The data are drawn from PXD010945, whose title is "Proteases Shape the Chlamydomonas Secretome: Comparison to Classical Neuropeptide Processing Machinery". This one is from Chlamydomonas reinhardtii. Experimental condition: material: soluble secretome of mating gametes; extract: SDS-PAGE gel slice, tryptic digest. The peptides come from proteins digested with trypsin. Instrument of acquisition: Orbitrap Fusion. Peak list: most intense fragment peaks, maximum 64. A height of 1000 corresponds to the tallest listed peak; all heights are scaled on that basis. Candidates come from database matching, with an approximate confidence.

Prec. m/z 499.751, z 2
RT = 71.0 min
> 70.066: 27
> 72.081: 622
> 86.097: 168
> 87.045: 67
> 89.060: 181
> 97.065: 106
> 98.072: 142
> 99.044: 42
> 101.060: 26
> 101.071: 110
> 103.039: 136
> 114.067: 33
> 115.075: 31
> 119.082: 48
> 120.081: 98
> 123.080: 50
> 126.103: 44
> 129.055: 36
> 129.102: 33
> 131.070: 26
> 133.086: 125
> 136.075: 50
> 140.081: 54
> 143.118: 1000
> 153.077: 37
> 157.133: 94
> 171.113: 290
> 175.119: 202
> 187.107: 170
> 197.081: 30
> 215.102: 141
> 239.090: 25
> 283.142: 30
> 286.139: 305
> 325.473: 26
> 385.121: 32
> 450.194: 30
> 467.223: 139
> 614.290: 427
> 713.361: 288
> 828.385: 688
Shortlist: {"AVDVFYER": "very strong"}
Modifications: none | Formula: C46H67N11O14 | Calculated mass: 997.4869 Da | Explained intensity: 72% | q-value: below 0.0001 | Precursor neutral mass: 997.487 Da | Stretches of unproven order: A1-V2, Y6-E7
Peak identities:
ion	m/z
imm V	72.08
imm F	120.08
imm Y	136.08
a2	143.12
b2	171.11
y1	175.12
internal VD-28	187.11
internal VD	215.10
b3	286.14
y3-17	450.19
y3	467.22
y4	614.29
y5	713.36
y6	828.39